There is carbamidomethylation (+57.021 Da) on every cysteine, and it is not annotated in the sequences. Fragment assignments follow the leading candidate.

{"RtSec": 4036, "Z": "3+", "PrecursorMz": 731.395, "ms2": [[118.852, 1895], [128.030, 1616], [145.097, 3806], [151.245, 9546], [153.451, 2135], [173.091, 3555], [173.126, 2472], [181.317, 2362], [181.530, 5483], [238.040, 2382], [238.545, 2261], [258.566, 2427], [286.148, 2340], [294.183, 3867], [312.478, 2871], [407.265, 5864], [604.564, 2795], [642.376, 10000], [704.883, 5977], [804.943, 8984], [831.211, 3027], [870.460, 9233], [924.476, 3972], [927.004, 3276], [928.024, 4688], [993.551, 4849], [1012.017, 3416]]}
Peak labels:
704.88 y13(2+)
804.94 y15(2+)
870.46 y16(2+)
927.00 y17(2+)
993.55 y9
Candidate: EPLLMSISTNLKNSFASALR [very likely, 90%]
Molecular formula: C96H162N26O30S
Monoisotopic mass: 2191.1671 Da
Share of listed intensity explained: 28%
Bonds covered: 5 of 19
Taxon: Homo sapiens

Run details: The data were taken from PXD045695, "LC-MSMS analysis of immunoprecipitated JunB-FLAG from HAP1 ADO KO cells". The sample derives from Homo sapiens. Conditions of this sample: strain: HAP1; material: cells; genotype: ADO knockout, transfected with JUNB-FLAG plasmid; health: chronic myelogenous leukemia derived cell line; treatment: non-targeting control siRNA; dose: 25 nM siRNA; medium: IMDM; extract: JUNB-FLAG immunoprecipitation (Flag-Trap), Arg-C digest. Spectra were acquired by HCD fragmentation; the instrument was Orbitrap Eclipse.